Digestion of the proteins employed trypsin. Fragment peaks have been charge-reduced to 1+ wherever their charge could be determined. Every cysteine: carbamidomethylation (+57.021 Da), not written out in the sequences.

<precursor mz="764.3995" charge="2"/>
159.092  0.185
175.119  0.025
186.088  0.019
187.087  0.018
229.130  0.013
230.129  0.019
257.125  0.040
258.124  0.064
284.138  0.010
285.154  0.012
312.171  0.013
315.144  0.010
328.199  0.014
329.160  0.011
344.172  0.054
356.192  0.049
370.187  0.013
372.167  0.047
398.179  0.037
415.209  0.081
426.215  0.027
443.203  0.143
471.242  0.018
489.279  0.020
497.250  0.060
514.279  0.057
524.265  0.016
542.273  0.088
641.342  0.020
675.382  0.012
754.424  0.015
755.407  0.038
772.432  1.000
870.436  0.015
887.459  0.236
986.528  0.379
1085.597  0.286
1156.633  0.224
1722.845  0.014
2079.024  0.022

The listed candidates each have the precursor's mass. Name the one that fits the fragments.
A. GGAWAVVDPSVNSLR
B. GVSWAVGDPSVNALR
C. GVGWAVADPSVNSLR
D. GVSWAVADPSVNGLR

A (GGAWAVVDPSVNSLR). Matching b and y ions: 13 for A, 2 for B, 7 for C and 2 for D.

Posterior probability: 0.99
Peak annotations:
mz,ion
175.12,y1
489.28,y4
675.38,y6
772.43,y7
887.46,y8
986.53,y9
1085.60,y10
1156.63,y11
186.09,b3
372.17,b4
443.20,b5
542.27,b6
641.34,b7
754.42,y7-H2O
870.44,y8-NH3
524.27,b6-H2O
344.17,a4
415.21,a5
514.28,a6
230.13,AW-CO internal
258.12,AW internal
315.14,GAW internal
329.16,AWA internal
159.09,imm W